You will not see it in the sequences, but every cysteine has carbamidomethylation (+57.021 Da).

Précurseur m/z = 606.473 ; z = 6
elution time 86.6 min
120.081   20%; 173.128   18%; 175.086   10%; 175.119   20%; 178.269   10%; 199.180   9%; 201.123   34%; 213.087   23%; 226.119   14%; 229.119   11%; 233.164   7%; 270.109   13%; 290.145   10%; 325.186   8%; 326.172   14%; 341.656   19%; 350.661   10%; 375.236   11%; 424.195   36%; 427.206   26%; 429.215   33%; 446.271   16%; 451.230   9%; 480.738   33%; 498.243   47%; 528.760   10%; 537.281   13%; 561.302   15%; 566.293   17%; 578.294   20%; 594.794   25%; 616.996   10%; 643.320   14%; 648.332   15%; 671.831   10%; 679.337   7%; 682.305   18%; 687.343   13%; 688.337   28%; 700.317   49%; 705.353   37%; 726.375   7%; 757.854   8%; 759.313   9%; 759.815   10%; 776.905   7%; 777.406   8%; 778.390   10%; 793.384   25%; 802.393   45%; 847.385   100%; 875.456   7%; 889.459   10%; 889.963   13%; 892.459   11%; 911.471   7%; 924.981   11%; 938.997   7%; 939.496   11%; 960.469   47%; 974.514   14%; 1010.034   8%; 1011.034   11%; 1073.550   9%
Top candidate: VTVEHPDKLEEKFPQVAATGDGPDIIFW(+15.99)AHDR (0.90)
Modified residues: oxidation on W28; Calculated monoisotopic mass: 3632.7900 Da; Bonds covered: 20 of 31; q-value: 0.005; Protein match: Maltose/maltodextrin-binding periplasmic protein (malE, P0AEX9); Residues: 61-92; Organism: Escherichia coli; Measured neutral mass: 3632.794 Da
Peak annotations: 120.08 = Imm-F | 173.13 = a2 | 175.12 = y1 | 201.12 = b2 | 213.09 = int PD | 226.12 = int PQ | 229.12 = int VE | 270.11 = int DGP | 290.15 = y2 | 325.19 = int PQV | 326.17 = int PDI | 341.66 = y5-H2O(2+) | 350.66 = y5(2+) | 424.20 = y6(2+) | 427.21 = y3 | 429.22 = y10(3+) | 480.74 = y7(2+) | 498.24 = y4 | 537.28 = y8(2+) | 566.29 = b5 | 594.79 = y9(2+) | 643.32 = y10(2+) | 671.83 = y11(2+) | 682.31 = y5-H2O | 700.32 = y5 | 726.38 = b20(3+) | 757.85 = y13(2+) | 776.91 = b13(2+) | 777.41 = b13(2+) 13C | 847.39 = y6 | 889.46 = b15(2+) | 889.96 = b15(2+) 13C | 939.00 = b16(2+) | 939.50 = b16(2+) 13C | 960.47 = y7 | 974.51 = b17(2+) | 1010.03 = b18(2+) | 1073.55 = y8

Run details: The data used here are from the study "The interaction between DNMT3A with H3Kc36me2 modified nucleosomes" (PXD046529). This sample is of Homo sapiens origin. Proteins were proteolysed with trypsin. Spectrometer: Orbitrap Fusion Lumos.